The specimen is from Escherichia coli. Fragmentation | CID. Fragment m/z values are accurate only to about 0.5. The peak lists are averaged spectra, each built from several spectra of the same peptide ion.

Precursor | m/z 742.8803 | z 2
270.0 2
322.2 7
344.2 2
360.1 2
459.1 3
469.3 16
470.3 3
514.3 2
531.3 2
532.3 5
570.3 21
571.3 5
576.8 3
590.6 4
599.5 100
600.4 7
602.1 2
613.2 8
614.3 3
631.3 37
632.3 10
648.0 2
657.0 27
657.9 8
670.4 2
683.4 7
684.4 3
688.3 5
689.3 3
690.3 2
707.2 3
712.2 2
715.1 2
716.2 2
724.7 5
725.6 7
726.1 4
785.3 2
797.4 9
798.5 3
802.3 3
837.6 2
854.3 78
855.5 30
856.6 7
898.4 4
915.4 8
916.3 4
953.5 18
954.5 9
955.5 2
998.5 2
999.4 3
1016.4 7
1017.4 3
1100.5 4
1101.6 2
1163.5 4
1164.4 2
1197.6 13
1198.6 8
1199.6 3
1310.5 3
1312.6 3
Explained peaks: {"322.2": "y2 +FR", "469.3": "y3 +F", "570.3": "y4 +T", "683.4": "y5 +L", "797.4": "y6 +N", "854.3": "y7 +G", "953.5": "y8 +V", "1100.5": "y9 +F", "1197.6": "y10 +P", "599.5": "y10²⁺", "1312.6": "y11 +D", "657.0": "y11²⁺", "532.3": "b5", "631.3": "b6 +V", "688.3": "b7 +G", "802.3": "b8 +N", "915.4": "b9 +L", "1016.4": "b10 +T", "1163.5": "b11 +F", "1310.5": "b12 +F", "270.0": "b3-H2O", "514.3": "b5-H2O", "613.2": "b6-H2O", "670.4": "b7-H2O", "785.3": "b8-NH3", "898.4": "b9-NH3", "998.5": "b10-H2O", "999.4": "b10-NH3", "470.3": "y3 iso1", "571.3": "y4 iso1", "614.3": "b6-H2O iso1", "632.3": "b6 iso1", "684.4": "y5 iso1", "798.5": "y6 iso1", "916.3": "b9 iso1", "954.5": "y8 iso1", "1017.4": "b10 iso1", "1101.6": "y9 iso1", "1164.4": "b11 iso1", "1198.6": "y10 iso1"}
Candidate peptides:
1) ATDPFVGNLTFFR: 99%
PTMs: none | Monoisotopic mass: 1483.7460 Da | Cleavages seen: 11 of 12 | Protein match: Elongation factor G (fusA, P0A6M8) | Position in protein: 325-337 | Order taken from the database: A1-T2